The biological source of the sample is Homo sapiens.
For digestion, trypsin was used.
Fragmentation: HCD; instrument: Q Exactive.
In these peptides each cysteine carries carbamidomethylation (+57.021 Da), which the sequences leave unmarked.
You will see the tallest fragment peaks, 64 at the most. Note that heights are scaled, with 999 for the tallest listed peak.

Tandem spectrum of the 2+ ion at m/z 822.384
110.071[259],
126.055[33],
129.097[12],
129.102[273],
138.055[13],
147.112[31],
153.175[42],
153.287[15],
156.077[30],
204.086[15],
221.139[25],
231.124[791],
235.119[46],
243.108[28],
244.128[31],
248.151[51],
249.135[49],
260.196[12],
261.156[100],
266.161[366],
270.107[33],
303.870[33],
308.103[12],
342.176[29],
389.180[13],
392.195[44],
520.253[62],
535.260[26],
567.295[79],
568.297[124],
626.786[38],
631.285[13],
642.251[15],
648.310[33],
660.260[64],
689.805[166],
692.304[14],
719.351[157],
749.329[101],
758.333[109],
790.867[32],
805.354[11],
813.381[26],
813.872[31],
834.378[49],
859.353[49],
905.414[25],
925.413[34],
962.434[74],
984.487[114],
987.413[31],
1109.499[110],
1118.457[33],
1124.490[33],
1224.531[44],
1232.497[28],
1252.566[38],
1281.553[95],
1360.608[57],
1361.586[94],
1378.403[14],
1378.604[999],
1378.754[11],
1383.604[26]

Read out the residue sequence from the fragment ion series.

The precursor at m/z 822.384 with charge 2+ has a neutral mass of 1642.753 Da.

The y series goes from the C-terminus, and its starting value is water plus a proton (19.018):
y1 147.112: +128.094 = K
y2 261.156: +114.044 = N
y3 392.195: +131.039 = M
y? 520.253: +128.058 = a gap that may be Q, or A + G (this step gives no order)
y? 648.310: +128.057 = Q
y? 719.351: +71.041 = A
y? 834.378: +115.027 = D
y? 905.414: +71.036 = A
y? 962.434: +57.020 = G
y? 1109.499: +147.065 = F
y? 1224.531: +115.032 = D
y? 1281.553: +57.022 = G
y? 1378.604: +97.051 = P
From the last y ion to the whole peptide (MH+): 265.16 = a gap that may be H + K (this step gives no order)

Reading from the N-terminal end, the b series starts at a proton (1.007):
b2 266.161: +265.154 = a gap that may be H + K (this step gives no order)
b? 535.260: +269.099 = a gap (residues unknown)
b? 925.413: +390.153 = a gap (residues unknown)
b? 1252.566: +327.153 = a gap (residues unknown)
b? 1383.604: +131.038 = M
Beyond the last b ion, up to the whole peptide (MH+, less water): 242.15 = a gap that may be E + L/I, or K + N (this step gives no order)

These singly charged ions give only part of the sequence: (265.154 Da)PGDFGADAQ(128.058 Da)MNK.

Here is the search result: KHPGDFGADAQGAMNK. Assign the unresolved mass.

KH accounts for the 265.154 gap (calc. 265.154).
GA accounts for the 128.058 gap (calc. 128.059).
The whole peptide comes to 1642.752 Da, against 1642.753 measured.

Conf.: 0.99
Assigned peaks:
y14+	1378.604
b2+	266.161
y1-H2O+	129.102
imm. H	110.071
y14++	689.805
y7+	719.351
y11+	1109.499
y15++	758.333
b15++	749.329
y2+	261.156
y13+	1281.553
y14-NH3+	1361.586
y10+	962.434
y5+	520.253
b2-H2O+	248.151
b2-NH3+	249.135
y8+	834.378
int HP	235.119
y3+	392.195
y12+	1224.531
b13+	1252.566
b13++	626.786
b9+	925.413
y6+	648.310
int PGD	270.107
precursor-NH3++	813.872
y2-NH3+	244.128
y1+	147.112
b5+	535.260
precursor-H2O++	813.381
b14+	1383.604
y9+	905.414
b14++	692.304
y6-NH3+	631.285